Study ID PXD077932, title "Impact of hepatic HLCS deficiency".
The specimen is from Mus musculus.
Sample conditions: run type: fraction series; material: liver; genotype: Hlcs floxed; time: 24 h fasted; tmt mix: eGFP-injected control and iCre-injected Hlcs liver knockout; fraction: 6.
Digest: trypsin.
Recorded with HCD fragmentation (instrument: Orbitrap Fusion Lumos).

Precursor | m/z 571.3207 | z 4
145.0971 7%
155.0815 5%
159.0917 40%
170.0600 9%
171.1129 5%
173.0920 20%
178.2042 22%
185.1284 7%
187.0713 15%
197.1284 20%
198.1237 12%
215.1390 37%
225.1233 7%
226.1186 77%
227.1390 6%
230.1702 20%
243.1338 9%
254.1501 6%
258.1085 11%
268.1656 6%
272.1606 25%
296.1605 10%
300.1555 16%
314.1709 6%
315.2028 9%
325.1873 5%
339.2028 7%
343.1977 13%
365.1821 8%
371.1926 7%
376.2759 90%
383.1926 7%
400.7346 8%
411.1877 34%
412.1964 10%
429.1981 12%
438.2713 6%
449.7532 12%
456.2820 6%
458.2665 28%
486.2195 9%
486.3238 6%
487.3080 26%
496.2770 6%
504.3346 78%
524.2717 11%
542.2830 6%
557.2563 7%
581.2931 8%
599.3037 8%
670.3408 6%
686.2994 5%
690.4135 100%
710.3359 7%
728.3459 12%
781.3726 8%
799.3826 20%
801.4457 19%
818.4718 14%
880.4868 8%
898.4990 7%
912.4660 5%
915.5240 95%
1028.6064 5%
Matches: {"EIADLGEALATAVIPQWQK(tmt)": "almost certain"}
Chemical formula: C101[13C]4H169N24[15N]O31 | Precursor mass error: +0.7 ppm | Bond coverage: 14 of 18 | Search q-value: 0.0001 | Source protein: Alanine--tRNA ligase, cytoplasmic (Aars1, Q8BGQ7) | Organism: Mus musculus | Precursor neutral mass: 2281.254 Da
Peak identities:
376.2759,y1
504.3346,y2
690.4135,y3
818.4718,y4
915.5240,y5
458.2665,y5²⁺
1028.6064,y6
243.1338,b2
314.1709,b3
429.1981,b4
542.2830,b5
599.3037,b6
728.3459,b7
799.3826,b8
912.4660,b9
486.3238,y2-H2O
487.3080,y2-NH3
801.4457,y4-NH3
898.4990,y5-NH3
449.7532,y5-NH3²⁺
225.1233,b2-H2O
296.1605,b3-H2O
411.1877,b4-H2O
524.2717,b5-H2O
581.2931,b6-H2O
710.3359,b7-H2O
781.3726,b8-H2O
215.1390,a2
145.0971,int AT-CO
155.0815,int AT-H2O
171.1129,int LG
173.0920,int AT
185.1284,int IA
187.0713,int AD
198.1237,int PQ-CO
226.1186,int PQ
254.1501,int TAV-H2O
258.1085,int GEA
272.1606,int TAV
300.1555,int IAD
339.2028,int IPQ
343.1977,int ATAV
371.1926,int LGEA
412.1964,int PQW
438.2713,int VIPQ
159.0917,W immonium
230.1702,whole tag